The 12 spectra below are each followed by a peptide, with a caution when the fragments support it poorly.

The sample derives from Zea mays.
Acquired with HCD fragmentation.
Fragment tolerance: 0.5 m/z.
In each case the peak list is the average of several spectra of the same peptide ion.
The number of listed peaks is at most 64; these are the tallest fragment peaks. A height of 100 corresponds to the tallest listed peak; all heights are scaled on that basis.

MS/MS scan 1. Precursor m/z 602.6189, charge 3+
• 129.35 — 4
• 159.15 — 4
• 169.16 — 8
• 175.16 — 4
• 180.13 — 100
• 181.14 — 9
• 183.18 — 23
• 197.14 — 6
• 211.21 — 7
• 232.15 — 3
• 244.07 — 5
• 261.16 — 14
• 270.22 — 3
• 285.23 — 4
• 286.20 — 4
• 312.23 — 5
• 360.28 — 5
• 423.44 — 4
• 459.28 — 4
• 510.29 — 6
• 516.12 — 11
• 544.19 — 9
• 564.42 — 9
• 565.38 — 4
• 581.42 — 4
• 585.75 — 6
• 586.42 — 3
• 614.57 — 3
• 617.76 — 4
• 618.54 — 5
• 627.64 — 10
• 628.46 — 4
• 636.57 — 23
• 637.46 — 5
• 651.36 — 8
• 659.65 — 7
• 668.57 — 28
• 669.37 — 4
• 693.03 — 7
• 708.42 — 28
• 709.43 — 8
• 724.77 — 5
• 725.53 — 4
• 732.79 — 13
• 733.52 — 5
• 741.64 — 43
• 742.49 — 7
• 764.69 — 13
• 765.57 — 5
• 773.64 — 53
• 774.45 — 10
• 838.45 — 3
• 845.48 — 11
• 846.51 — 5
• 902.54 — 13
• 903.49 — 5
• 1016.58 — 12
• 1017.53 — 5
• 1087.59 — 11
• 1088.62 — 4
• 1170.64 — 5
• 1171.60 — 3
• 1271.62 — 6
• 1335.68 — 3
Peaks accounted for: 175.16 (y1), 232.15 (y2), 360.28 (y4), 564.42 (y6), 651.36 (y7), 708.42 (y8), 845.48 (y9), 423.44 (y9²⁺), 902.54 (y10), 1016.58 (y11), 1087.59 (y12), 544.19 (y12²⁺), 617.76 (y13²⁺), 1335.68 (y14), 668.57 (y14²⁺), 773.64 (y16²⁺), 516.12 (y16³⁺), 261.16 (b2), 285.23 (y3-H2O), 286.20 (y3-NH3), 764.69 (y16-H2O²⁺), 565.38 (y6 iso1), 709.43 (y8 iso1), 846.51 (y9 iso1), 903.49 (y10 iso1), 1017.53 (y11 iso1), 1088.62 (y12 iso1)
Proposed sequence: LM(ox)PITM(ox)ANGHGSGFGAGR (high, 99%)

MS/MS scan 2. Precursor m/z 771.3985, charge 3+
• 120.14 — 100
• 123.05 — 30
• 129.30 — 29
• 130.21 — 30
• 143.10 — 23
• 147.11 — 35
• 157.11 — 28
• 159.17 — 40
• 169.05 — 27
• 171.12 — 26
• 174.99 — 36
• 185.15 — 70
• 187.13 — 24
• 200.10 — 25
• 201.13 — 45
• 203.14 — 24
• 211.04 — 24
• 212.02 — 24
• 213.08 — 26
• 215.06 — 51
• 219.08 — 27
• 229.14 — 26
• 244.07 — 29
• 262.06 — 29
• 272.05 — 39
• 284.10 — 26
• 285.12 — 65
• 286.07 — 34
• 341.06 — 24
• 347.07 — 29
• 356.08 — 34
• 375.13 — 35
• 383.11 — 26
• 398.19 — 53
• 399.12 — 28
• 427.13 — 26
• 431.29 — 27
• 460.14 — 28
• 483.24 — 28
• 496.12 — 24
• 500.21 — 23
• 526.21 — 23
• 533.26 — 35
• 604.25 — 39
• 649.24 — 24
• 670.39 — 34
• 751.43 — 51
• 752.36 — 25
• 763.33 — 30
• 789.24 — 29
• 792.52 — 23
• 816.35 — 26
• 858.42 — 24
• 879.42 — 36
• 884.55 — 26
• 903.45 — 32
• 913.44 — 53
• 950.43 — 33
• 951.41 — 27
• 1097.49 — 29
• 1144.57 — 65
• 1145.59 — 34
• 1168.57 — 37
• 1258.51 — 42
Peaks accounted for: 147.11 (y1), 262.06 (y2), 375.13 (y3), 533.26 (y5), 604.25 (y6), 751.43 (y7), 879.42 (y8), 950.43 (y9), 1097.49 (y10), 1168.57 (y11), 649.24 (y12²⁺), 356.08 (b3), 427.13 (b4), 903.45 (b8), 1144.57 (b10), 244.07 (y2-H2O), 215.06 (a2), 120.14 (imm(F)), 752.36 (y7 iso1), 1145.59 (b10 iso1)
Proposed sequence: LELAQ(deam)FAELQAFAQFASALDK (low, 60%); else LELAQFAELQ(deam)AFAQFASALDK (very low, 35%)
Localization is not certain.

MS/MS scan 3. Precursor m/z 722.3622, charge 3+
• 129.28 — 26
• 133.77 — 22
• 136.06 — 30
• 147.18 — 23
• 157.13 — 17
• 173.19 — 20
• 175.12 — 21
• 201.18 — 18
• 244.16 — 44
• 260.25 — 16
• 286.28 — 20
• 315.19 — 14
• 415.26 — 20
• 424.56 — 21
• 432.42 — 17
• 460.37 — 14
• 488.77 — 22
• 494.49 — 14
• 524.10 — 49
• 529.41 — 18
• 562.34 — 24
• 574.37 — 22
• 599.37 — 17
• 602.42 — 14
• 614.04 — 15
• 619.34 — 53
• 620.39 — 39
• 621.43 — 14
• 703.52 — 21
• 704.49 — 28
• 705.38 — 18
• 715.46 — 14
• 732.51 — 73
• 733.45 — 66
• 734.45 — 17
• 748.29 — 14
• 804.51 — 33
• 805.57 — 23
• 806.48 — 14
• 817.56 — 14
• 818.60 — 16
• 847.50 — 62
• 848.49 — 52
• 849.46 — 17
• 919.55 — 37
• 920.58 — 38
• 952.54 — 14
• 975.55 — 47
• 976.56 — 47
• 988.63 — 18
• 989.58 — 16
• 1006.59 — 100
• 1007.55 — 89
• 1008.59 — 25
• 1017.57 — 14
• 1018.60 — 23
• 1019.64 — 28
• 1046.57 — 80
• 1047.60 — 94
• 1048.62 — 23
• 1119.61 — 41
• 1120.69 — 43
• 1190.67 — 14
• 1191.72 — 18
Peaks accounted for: 147.18 (y1), 260.25 (y2), 460.37 (y4), 574.37 (y5), 703.52 (y6), 804.51 (y7), 919.55 (y8), 1006.59 (y9), 1119.61 (y10), 1190.67 (y11), 286.28 (b2), 415.26 (b3), 562.34 (b4), 619.34 (b5), 847.50 (b7), 424.56 (b7²⁺), 975.55 (b8), 1046.57 (b9), 524.10 (b9²⁺), 602.42 (b5-NH3), 715.46 (b6-NH3)
Proposed sequence: REEFGLDQALSDTENSLLK (high, 99%)

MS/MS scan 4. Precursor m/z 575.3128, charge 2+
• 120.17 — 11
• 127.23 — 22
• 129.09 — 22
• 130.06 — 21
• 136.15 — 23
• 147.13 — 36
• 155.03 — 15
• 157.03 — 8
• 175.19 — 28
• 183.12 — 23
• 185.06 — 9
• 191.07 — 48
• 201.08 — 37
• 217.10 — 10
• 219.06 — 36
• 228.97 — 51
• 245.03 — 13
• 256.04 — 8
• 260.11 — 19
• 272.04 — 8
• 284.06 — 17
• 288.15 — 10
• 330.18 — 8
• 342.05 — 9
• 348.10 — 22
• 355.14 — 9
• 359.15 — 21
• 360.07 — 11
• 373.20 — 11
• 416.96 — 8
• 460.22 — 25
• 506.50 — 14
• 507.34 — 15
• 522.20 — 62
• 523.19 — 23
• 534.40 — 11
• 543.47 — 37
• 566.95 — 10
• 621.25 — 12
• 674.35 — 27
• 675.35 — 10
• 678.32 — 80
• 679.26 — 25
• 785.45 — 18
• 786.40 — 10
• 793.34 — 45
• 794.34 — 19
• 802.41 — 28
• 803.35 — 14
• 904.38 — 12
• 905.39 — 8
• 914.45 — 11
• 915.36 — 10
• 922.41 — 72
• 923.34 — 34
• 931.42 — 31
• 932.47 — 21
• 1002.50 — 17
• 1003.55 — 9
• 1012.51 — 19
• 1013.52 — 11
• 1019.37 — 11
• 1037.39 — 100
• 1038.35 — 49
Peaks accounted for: 147.13 (y1), 260.11 (y2), 373.20 (y3), 460.22 (y4), 674.35 (y6), 802.41 (y7), 931.42 (y8), 1002.50 (y9), 219.06 (b2), 348.10 (b3), 129.09 (y1-H2O), 355.14 (y3-H2O), 914.45 (y8-NH3), 201.08 (b2-H2O), 191.07 (a2), 675.35 (y6 iso1), 803.35 (y7 iso1), 932.47 (y8 iso1), 1003.55 (y9 iso1)
Proposed sequence: M(ox)AEQTLSLLK (high, 99%)

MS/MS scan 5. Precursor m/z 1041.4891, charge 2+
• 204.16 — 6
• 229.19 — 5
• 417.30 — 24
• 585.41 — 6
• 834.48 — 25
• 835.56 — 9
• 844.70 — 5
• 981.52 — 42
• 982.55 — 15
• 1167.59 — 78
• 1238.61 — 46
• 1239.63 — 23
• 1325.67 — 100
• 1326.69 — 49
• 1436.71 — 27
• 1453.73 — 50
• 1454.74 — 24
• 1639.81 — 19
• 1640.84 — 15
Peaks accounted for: 417.30 (y5), 834.48 (y9), 981.52 (y10), 1167.59 (y12), 1238.61 (y13), 1325.67 (y14), 1453.73 (y15), 1639.81 (y16), 844.70 (b7), 1436.71 (y15-NH3), 835.56 (y9 iso1), 982.55 (y10 iso1), 1239.63 (y13 iso1), 1326.69 (y14 iso1), 1454.74 (y15 iso1), 1640.84 (y16 iso1)
Proposed sequence: LTDLWQSAGEFC(cam)GSLGGAGR (fairly high, 90%)

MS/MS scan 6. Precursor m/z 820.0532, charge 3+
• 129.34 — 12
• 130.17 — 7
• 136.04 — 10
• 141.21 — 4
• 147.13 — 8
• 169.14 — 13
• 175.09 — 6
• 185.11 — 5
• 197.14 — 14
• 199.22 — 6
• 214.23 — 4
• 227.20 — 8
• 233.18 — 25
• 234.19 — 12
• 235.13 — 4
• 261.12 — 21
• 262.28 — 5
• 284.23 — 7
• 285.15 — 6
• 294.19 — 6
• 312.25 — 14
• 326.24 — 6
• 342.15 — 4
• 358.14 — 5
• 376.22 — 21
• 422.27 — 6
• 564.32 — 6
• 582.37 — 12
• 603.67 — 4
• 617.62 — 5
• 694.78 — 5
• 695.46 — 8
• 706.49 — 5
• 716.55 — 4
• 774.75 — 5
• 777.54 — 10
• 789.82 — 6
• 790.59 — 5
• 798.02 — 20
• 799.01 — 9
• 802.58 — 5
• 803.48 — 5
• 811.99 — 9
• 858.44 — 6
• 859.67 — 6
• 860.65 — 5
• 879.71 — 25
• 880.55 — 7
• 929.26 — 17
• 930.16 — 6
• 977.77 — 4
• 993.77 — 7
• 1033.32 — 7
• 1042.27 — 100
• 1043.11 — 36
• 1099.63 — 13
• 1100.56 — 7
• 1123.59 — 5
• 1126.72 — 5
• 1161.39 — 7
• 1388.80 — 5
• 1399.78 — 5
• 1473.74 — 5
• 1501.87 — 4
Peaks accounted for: 147.13 (y1), 234.19 (y2), 422.27 (y4), 582.37 (y5), 695.46 (y6), 858.44 (y7), 798.02 (y14²⁺), 879.71 (y15²⁺), 929.26 (y16²⁺), 993.77 (y17²⁺), 1042.27 (y18²⁺), 261.12 (b2), 376.22 (b3), 1501.87 (b13), 564.32 (y5-H2O), 358.14 (b3-H2O), 233.18 (a2), 1099.63 (y19²⁺ or b9-H2O), 136.04 (imm(Y))
Proposed sequence: M(ox)LDPEVYPRPTGEVYIC(cam)GMSK (high, 99%)

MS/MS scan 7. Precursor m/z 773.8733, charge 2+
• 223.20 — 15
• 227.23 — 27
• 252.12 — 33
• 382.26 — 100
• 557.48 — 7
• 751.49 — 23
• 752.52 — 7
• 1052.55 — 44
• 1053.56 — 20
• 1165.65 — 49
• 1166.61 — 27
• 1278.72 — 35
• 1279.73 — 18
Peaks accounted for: 751.49 (y7), 1052.55 (y9), 1165.65 (y10), 1278.72 (y11), 382.26 (b3), 557.48 (b9²⁺), 752.52 (y7 iso1), 1053.56 (y9 iso1), 1166.61 (y10 iso1), 1279.73 (y11 iso1)
Proposed sequence: MHILWDSMVETGK (fairly high, 90%)

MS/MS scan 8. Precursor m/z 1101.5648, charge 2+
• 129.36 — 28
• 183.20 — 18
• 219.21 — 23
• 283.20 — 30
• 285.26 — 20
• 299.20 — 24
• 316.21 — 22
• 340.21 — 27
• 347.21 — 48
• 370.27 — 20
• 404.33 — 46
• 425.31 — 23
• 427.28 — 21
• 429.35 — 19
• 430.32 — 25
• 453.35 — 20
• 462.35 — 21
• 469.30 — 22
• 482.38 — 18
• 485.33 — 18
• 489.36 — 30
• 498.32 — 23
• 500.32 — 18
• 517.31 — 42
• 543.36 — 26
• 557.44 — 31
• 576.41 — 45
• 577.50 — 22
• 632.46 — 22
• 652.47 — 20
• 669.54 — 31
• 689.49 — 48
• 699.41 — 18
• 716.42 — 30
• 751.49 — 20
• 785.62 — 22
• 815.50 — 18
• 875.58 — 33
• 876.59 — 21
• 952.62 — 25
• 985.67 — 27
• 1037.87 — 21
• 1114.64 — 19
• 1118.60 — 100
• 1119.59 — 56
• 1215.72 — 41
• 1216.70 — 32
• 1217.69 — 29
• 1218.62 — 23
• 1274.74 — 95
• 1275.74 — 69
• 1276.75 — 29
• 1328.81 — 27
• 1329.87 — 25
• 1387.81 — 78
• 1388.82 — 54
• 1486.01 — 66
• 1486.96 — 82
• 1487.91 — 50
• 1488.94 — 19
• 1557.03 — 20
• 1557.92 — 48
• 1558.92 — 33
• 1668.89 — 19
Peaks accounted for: 462.35 (y4), 576.41 (y5), 689.49 (y6), 875.58 (y7), 1118.60 (y10), 1217.69 (y11), 1274.74 (y12), 1387.81 (y13), 1486.96 (y14), 1557.92 (y15), 219.21 (b2), 347.21 (b3), 404.33 (b4), 517.31 (b5), 716.42 (b7), 815.50 (b8), 985.67 (b10), 1668.89 (y16-NH3), 500.32 (b5-NH3), 699.41 (b7-NH3), 489.36 (a5), 577.50 (y5 iso1), 876.59 (y7 iso1), 1119.59 (y10 iso1), 1218.62 (y11 iso1), 1275.74 (y12 iso1), 1388.82 (y13 iso1), 1487.91 (y14 iso1), 1558.92 (y15 iso1)
Proposed sequence: M(ox)AQGIQAVLGVGGEWLNDLSK (high, 99%)

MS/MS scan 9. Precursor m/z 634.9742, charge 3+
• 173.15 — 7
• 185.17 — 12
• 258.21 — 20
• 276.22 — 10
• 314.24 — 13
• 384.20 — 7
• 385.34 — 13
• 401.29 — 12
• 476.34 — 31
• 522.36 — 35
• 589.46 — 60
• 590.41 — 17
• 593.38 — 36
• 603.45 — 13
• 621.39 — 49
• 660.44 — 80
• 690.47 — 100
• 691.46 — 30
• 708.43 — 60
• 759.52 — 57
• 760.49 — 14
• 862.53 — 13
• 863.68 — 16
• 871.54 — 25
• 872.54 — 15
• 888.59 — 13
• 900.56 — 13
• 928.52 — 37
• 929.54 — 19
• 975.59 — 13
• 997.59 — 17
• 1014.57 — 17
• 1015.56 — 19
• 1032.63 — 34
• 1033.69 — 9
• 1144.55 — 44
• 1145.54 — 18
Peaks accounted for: 276.22 (y2), 476.34 (y4), 589.46 (y5), 660.44 (y6), 759.52 (y7), 888.59 (y8), 975.59 (y9), 1032.63 (y10), 522.36 (b4), 621.39 (b5), 708.43 (b6), 928.52 (b8), 1015.56 (b9), 1144.55 (b10), 258.21 (y2-H2O), 1014.57 (y10-H2O), 603.45 (b5-H2O), 690.47 (b6-H2O), 997.59 (b9-H2O), 593.38 (a5), 900.56 (a8), 871.54 (b7 or y8-NH3), 590.41 (y5 iso1), 760.49 (y7 iso1), 929.54 (b8 iso1), 1033.69 (y10 iso1), 1145.54 (b10 iso1)
Proposed sequence: RDSYVSYGSEVAIEAEK (high, 99%)

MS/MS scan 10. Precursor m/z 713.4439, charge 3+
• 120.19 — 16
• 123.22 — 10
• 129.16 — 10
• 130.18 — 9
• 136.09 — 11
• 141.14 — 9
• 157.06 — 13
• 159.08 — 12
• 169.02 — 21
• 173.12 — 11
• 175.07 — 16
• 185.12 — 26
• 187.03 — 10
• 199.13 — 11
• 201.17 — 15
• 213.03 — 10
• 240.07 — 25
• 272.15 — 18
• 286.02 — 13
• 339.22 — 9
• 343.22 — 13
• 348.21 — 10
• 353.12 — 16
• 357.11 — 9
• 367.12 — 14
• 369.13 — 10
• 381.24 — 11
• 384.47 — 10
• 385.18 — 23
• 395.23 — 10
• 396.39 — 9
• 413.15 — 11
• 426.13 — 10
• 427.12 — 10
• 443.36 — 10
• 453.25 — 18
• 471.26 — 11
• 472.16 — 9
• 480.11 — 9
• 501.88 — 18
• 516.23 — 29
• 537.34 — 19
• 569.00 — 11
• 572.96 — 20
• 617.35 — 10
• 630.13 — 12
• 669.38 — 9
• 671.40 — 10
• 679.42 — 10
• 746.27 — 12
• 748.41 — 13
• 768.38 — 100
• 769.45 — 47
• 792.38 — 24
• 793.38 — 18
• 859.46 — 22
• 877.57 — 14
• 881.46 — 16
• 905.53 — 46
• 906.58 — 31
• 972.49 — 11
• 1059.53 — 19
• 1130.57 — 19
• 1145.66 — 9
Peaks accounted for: 175.07 (y1), 343.22 (y3), 471.26 (y4), 671.40 (y6), 768.38 (y7), 881.46 (y8), 569.00 (y11²⁺), 617.35 (y12²⁺), 679.42 (b6), 792.38 (b7), 905.53 (b8), 501.88 (b9²⁺), 537.34 (b10²⁺), 572.96 (b11²⁺), 157.06 (y1-H2O), 877.57 (a8), 453.25 (y4-H2O or b8²⁺), 769.45 (y7 iso1), 906.58 (b8 iso1)
Proposed sequence: QLRPALLLPAALLPSLQPAR (high, 99%)

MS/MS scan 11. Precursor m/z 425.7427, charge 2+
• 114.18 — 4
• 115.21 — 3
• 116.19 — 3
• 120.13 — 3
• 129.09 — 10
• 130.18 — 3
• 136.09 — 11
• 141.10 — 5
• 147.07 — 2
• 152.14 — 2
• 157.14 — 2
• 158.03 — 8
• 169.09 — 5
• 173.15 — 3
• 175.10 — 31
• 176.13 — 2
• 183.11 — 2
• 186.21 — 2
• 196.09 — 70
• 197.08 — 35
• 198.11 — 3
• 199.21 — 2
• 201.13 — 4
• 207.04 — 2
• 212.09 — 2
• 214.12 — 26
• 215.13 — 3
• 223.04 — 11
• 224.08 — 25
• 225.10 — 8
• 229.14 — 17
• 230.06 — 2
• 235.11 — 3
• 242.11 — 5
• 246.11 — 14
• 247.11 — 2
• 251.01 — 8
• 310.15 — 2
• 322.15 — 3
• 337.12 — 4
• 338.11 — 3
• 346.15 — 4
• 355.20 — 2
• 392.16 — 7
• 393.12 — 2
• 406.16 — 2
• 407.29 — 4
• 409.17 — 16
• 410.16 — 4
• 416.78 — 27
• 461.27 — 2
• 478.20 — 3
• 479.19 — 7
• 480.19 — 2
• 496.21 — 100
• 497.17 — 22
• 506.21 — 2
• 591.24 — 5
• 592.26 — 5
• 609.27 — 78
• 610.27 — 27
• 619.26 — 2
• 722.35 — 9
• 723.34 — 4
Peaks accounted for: 175.10 (y1), 246.11 (y2), 409.17 (y3), 496.21 (y4), 609.27 (y5), 722.35 (y6), 242.11 (b2), 355.20 (b3), 158.03 (y1-NH3), 229.14 (y2-NH3), 392.16 (y3-NH3), 478.20 (y4-H2O), 479.19 (y4-NH3), 591.24 (y5-H2O), 224.08 (b2-H2O), 337.12 (b3-H2O), 214.12 (a2), 416.78 (parent-H2O²⁺), 136.09 (imm(Y)), 393.12 (y3-NH3 iso1), 410.16 (y3 iso1), 480.19 (y4-NH3 iso1), 497.17 (y4 iso1), 610.27 (y5 iso1), 723.34 (y6 iso1)
Proposed sequence: QLISYAR (high, 99%)

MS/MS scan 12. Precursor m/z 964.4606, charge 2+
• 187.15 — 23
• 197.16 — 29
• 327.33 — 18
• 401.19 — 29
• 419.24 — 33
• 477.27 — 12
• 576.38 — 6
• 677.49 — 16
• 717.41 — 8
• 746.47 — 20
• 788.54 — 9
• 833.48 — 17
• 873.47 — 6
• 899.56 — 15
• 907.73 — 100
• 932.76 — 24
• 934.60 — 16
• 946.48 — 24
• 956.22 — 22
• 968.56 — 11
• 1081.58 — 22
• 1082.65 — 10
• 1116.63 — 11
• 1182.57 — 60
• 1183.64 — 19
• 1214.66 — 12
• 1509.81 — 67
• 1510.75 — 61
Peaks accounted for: 477.27 (y5), 677.49 (y7), 934.60 (y9), 1081.58 (y10), 1182.57 (y11), 1509.81 (y14), 907.73 (y17²⁺), 419.24 (b4), 746.47 (b7), 788.54 (y8-NH3), 197.16 (b2-H2O), 401.19 (b4-H2O), 187.15 (a2 or y2-NH3), 1082.65 (y10 iso1), 1183.64 (y11 iso1), 1510.75 (y14 iso1)
Proposed sequence: LTGM(ox)PTETFEQISMAAGK (fairly high, 90%)